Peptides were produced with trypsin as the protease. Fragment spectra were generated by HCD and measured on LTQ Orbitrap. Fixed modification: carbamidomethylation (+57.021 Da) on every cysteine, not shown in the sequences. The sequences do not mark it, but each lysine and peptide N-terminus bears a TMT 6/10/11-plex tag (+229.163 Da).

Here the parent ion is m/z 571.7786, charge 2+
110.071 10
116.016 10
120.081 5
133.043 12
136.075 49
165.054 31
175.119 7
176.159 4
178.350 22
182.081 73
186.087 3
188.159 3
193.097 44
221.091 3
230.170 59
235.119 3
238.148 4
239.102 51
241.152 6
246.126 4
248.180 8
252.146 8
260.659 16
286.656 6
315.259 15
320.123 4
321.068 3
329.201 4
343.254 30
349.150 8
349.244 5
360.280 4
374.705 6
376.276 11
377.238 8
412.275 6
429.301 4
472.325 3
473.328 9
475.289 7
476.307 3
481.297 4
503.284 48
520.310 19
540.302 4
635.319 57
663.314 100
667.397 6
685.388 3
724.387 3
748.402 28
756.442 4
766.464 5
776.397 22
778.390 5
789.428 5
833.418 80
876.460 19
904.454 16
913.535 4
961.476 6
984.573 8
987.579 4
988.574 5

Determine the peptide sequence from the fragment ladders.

The precursor ion (m/z 571.7786, charge 2+) has a neutral mass of 1141.543 Da.

For the b series, read from the N-terminus and start from a proton (1.007):
b1 343.254: +342.247 = L/I with the terminal +229.16
b2 503.284: +160.030 = C(+57.02)
b3 663.314: +160.030 = C(+57.02)
b4 776.397: +113.083 = L/I
b5 833.418: +57.021 = G
b6 904.454: +71.036 = A
b7 961.476: +57.022 = G
Last b -> MH+ - H2O (whole peptide): 163.06 = Y

matched_peptide = ICCIGAGY; calculated_mass = 1141.546 Da. Note that the steps do not separate L from I.

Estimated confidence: 0.99
Marked peaks: 663.314 b3, 833.418 b5, 182.081 y1, 230.170 intact tag, 635.319 a3, 239.102 y2, 136.075 imm. Y, 503.284 b2, 343.254 b1, 748.402 a4, 776.397 b4, 876.460 a6, 904.454 b6, 315.259 a1, 133.043 imm. C(cam), 349.150 y4-H2O, 475.289 a2, 961.476 b7, 186.087 GAG internal, 321.068 CC internal, 221.091 y2-H2O